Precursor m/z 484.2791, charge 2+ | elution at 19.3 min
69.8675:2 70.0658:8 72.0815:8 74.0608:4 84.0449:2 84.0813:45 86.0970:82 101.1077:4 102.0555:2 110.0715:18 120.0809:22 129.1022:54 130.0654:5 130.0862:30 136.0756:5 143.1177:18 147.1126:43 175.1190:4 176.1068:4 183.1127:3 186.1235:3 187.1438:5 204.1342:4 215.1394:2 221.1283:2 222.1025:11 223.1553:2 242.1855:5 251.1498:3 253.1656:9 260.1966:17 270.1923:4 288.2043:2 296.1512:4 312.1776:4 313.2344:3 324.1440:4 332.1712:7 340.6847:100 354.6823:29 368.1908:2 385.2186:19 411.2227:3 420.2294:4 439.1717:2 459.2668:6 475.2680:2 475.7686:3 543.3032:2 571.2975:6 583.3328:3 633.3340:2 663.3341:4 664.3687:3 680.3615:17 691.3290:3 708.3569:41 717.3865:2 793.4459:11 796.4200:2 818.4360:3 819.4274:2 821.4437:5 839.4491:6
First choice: IRDWHLK - 98%
Mods: none
Chemical formula: C45H70N14O10
Theoretical neutral mass: 966.5399 Da
Mass error: +3.8 ppm
Backbone bonds with an ion: 5 of 6
Species: Homo sapiens
Neutral mass: 966.544 Da
Order taken from the database: I1-R2
Assignments: 86.0970 -> Imm-L/I | 129.1022 -> y1-18 | 84.0813 -> Imm-K-17 | 147.1126 -> y1 | 708.3569 -> b5 | 130.0862 -> y1-17 | 354.6823 -> b5(2+) | 385.2186 -> b3 | 110.0715 -> Imm-H | 260.1966 -> y2 | 680.3615 -> a5 | 793.4459 -> a6 | 253.1656 -> b2-17 | 571.2975 -> b4 | 821.4437 -> b6 | 242.1855 -> y2-18 | 324.1440 -> internal-WH | 296.1512 -> internal-WH-28 | 101.1077 -> Imm-K | 270.1923 -> b2 | 251.1498 -> internal-HL | 691.3290 -> b5-17 | 411.2227 -> b6(2+) | 583.3328 -> y4 | 475.7686 -> precursor-17(2+) | 543.3032 -> a4 | 223.1553 -> internal-HL-28 | 368.1908 -> b3-17 | 439.1717 -> internal-DWH | 475.2680 -> precursor-18(2+)

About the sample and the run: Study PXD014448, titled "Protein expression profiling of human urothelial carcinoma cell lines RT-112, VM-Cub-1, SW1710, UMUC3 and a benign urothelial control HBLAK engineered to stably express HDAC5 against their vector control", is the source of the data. Sample source (organism): Homo sapiens. Protein digestion was performed with trypsin. Instrument: Q Exactive (fragmentation by HCD).